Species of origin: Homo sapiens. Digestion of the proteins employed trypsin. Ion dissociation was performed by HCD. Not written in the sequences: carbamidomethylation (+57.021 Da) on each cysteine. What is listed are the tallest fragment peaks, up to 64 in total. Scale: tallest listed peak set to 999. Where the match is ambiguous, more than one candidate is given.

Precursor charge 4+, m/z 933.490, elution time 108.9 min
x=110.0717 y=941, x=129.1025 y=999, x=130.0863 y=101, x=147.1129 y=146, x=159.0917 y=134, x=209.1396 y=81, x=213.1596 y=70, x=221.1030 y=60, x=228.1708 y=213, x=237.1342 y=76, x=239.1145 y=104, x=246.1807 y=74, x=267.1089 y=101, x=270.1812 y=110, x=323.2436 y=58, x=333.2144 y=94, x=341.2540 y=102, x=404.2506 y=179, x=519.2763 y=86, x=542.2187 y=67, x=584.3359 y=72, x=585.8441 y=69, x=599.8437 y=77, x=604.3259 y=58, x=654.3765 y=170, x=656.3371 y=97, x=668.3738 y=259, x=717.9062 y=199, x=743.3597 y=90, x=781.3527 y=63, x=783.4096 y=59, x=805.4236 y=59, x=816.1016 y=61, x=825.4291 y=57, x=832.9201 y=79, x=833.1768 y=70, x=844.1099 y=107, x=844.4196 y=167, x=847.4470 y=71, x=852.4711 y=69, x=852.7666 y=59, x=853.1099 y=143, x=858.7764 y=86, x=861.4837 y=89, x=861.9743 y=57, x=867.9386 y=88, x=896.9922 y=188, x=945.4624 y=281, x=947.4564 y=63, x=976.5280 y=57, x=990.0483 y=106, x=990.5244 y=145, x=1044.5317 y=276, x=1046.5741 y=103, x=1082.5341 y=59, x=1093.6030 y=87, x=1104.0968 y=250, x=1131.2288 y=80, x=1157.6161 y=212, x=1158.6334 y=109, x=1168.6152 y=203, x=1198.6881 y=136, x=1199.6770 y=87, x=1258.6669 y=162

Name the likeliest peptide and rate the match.
VKIQDAHRLHHVSSLAWLDEHTLVTTSHDASVK
Estimated probability: 0.99

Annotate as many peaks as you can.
[(110.0717, "Imm-H"), (129.1025, "y1-H2O"), (130.0863, "y1-NH3"), (147.1129, "y1"), (159.0917, "Imm-W"), (209.1396, "int HV-CO"), (213.1596, "int LV"), (221.1030, "int HT-H2O"), (228.1708, "b2"), (237.1342, "int HV"), (239.1145, "int HT"), (246.1807, "y2"), (267.1089, "int EH"), (323.2436, "b3-H2O"), (333.2144, "y3"), (341.2540, "b3"), (404.2506, "y4"), (519.2763, "y5"), (584.3359, "b5"), (599.8437, "b10++"), (656.3371, "y6"), (668.3738, "b11++"), (717.9062, "b12++"), (743.3597, "y7"), (844.4196, "y8"), (852.4711, "b15-H2O++"), (858.7764, "b22+++"), (861.4837, "b15++"), (867.9386, "y16-H2O++"), (896.9922, "b16++"), (945.4624, "y9"), (990.0483, "b17++"), (1044.5317, "y10"), (1046.5741, "b18++"), (1104.0968, "b19++"), (1157.6161, "y11"), (1168.6152, "b20++"), (1198.6881, "b10"), (1258.6669, "y12")]

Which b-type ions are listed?
b2, b3, b5, b10, b11, b12, b15, b16, b17, b18, b19, b20 and b22.

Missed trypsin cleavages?
It contains 2, located after K2 and R8.

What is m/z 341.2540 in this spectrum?
Identity of m/z 341.2540: b3 - the first 3 residues (VKI), charge 1+.

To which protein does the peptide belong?
WD repeat-containing protein 1 (WDR1, O75083), residues 568 to 600.